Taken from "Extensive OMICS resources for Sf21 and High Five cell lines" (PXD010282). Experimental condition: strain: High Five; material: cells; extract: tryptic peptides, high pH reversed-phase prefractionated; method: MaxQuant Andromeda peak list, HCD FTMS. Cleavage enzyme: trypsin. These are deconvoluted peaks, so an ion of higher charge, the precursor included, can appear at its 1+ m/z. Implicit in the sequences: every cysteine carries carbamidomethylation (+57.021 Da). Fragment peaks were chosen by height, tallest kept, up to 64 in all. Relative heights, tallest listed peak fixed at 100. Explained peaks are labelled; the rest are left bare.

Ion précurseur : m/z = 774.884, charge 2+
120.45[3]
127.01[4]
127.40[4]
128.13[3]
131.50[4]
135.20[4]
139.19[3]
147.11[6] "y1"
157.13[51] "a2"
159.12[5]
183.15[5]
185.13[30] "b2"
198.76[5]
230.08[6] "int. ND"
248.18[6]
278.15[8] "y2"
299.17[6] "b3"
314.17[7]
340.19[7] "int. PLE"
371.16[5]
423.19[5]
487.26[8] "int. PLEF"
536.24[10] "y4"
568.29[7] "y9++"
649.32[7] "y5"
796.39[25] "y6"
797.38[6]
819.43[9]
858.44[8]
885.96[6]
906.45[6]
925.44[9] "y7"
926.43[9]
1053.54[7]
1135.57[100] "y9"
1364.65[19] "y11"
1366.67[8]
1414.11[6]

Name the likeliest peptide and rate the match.
ALNDPLEFIEEMK
Probability correct: 99%

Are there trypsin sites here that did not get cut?
There are none.

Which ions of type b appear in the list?
b2 and b3.

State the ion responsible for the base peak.
Ion y9 is the peak at m/z 1135.57: the last 9 residues (PLEFIEEMK), charge 1+.